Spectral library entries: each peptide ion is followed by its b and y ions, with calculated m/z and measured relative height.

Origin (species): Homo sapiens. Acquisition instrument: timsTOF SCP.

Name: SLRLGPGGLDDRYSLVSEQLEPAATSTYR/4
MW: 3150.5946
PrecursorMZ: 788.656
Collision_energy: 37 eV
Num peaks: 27
314.158 30 y5^2
338.182 42 y2
341.206 21 b7^2
433.722 100 y8^2
439.230 26 y3
526.262 27 y4
527.330 29 b5
541.285 41 b11^2
554.785 35 y10^2
619.336 31 b12^2
627.310 35 y5
698.347 25 y6
700.868 41 b13^2
744.384 48 b14^2
769.384 38 y7
800.926 26 b15^2
850.460 34 b16^2
866.437 74 y8
893.976 26 b17^2
958.497 26 b18^2
966.537 17 b10
995.479 28 y9
1022.527 26 b19^2
1081.564 29 b11
1108.563 36 y10
1143.590 6 b21^2
1313.677 45 b25^2

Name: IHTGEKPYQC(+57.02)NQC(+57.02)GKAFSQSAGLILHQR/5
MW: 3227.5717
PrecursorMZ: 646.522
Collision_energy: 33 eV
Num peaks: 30
220.622 59 y3^2
251.150 96 b2
277.164 72 y4^2
303.178 55 y2
352.198 30 b3
409.219 48 b4
418.759 85 y7^2
440.236 61 y3
454.277 32 y8^2
463.740 74 b8^2
497.793 43 y9^2
538.262 38 b5
553.320 100 y4
605.339 40 y11^2
607.785 55 b10^2
664.806 57 b11^2
666.357 31 b6
666.405 52 y5
678.873 56 y12^2
728.836 56 b12^2
779.489 33 y6
806.950 98 y15^2
836.510 62 y7
886.965 54 y16^2
901.409 53 b15^2
907.547 22 y8
994.579 28 y9
1122.638 10 y10
1225.552 51 b22^2
1356.738 30 y12

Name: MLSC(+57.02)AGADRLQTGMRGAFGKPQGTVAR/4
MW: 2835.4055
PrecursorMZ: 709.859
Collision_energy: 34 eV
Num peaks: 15
245.132 63 b2
316.180 68 y6^2
332.164 50 b3
345.224 45 y3
364.706 100 y7^2
446.272 50 y4
492.194 43 b4
503.294 43 y5
594.828 44 y12^2
631.352 42 y6
728.405 16 y7
806.317 16 b8
856.500 36 y8
990.964 39 b19^2
1055.011 40 b20^2

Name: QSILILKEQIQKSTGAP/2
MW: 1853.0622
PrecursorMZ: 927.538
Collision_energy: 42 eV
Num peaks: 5
329.182 40 b3
555.350 18 b5
560.304 68 y6
688.362 100 y7
1166.714 98 b10

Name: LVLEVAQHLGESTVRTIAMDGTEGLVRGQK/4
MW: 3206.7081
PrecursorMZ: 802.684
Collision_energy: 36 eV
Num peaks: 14
213.160 85 b2
379.238 87 y7^2
443.759 49 y8^2
455.286 63 b4
488.294 39 y4
494.283 86 y9^2
522.793 95 y10^2
554.355 100 b5
645.827 63 y12^2
681.346 52 y13^2
700.446 84 y6
757.468 40 y7
866.462 43 y16^2
1159.610 44 y22^2

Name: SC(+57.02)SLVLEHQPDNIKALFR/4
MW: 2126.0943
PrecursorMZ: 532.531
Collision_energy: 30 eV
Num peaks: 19
317.705 72 y5^2
322.187 68 y2
335.102 49 b3
431.269 94 y7^2
435.271 64 y3
448.186 41 b4
506.309 100 y4
527.753 51 b9^2
537.309 59 y9^2
601.338 79 y10^2
634.404 47 y5
660.339 51 b6
669.867 54 y11^2
734.389 68 y12^2
747.488 30 y6
790.931 48 y13^2
861.531 42 y7
926.440 29 b8
1073.610 44 y9

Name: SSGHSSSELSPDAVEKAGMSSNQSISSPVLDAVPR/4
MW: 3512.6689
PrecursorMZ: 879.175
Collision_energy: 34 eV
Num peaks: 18
272.172 58 y2
371.240 61 y3
433.758 74 y8^2
442.277 57 y4
456.184 64 b5
480.207 70 b10^2
528.733 52 b11^2
543.216 61 b6
557.304 25 y5
621.765 90 b13^2
670.388 100 y6
866.509 56 y8
872.374 22 b9
953.541 72 y9
959.406 29 b10
1040.573 65 y10
1073.471 30 b22^2
1153.658 43 y11

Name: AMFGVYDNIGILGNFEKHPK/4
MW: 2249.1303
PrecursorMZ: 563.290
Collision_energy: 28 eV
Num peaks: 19
244.166 72 y2
381.224 76 y3
407.175 44 b4
450.240 31 y7^2
478.751 100 y8^2
506.243 39 b5
509.319 20 y4
535.293 72 y9^2
620.346 69 y11^2
638.362 16 y5
669.307 51 b6
784.333 17 b7
785.430 47 y6
791.423 28 y14^2
872.954 68 y15^2
898.376 63 b8
899.473 15 y7
950.999 38 y17^2
956.495 33 y8

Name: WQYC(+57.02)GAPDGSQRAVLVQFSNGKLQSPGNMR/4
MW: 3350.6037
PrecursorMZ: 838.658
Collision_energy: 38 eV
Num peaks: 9
306.159 68 y2
315.145 100 b2
478.208 99 b3
574.277 38 y5
638.239 93 b4
661.309 88 y6
789.367 87 y7
902.451 57 y8
1161.540 16 b21^2

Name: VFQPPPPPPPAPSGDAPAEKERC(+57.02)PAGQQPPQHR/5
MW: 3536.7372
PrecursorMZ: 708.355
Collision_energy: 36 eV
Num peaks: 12
317.675 69 y5^2
375.203 69 b3
440.236 48 y3
472.255 77 b4
569.308 100 b5
634.342 71 y5
666.361 48 b6
762.401 100 y6
763.414 36 b7
944.963 61 y16^2
993.490 92 y17^2
1207.075 79 y22^2

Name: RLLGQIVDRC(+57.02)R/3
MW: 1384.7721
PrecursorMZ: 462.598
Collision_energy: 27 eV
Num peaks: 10
246.129 79 y3^2
270.192 65 b2
335.150 100 y2
440.298 37 b4
473.748 23 y7^2
502.259 63 y8^2
558.801 73 y9^2
568.357 86 b5
615.343 96 y10^2
705.346 33 y5

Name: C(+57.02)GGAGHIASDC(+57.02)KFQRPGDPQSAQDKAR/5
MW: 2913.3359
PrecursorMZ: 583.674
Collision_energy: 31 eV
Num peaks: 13
245.143 100 y4^2
374.251 32 y3
388.206 25 y7^2
403.139 28 b5
489.278 53 y4
500.762 52 y9^2
540.198 16 b6
617.337 16 y5
688.374 25 y6
775.406 22 y7
777.393 40 y14^2
850.927 31 y15^2
1000.517 22 y9

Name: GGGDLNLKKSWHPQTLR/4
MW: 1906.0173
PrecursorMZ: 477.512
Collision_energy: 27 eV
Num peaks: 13
307.685 50 y5^2
389.251 17 y3
400.183 19 b5
485.769 24 b10^2
512.770 28 y8^2
517.309 38 y4
576.817 10 y9^2
614.362 100 y5
627.310 4 b7
640.865 22 y10^2
697.407 27 y11^2
751.421 16 y6
754.428 24 y12^2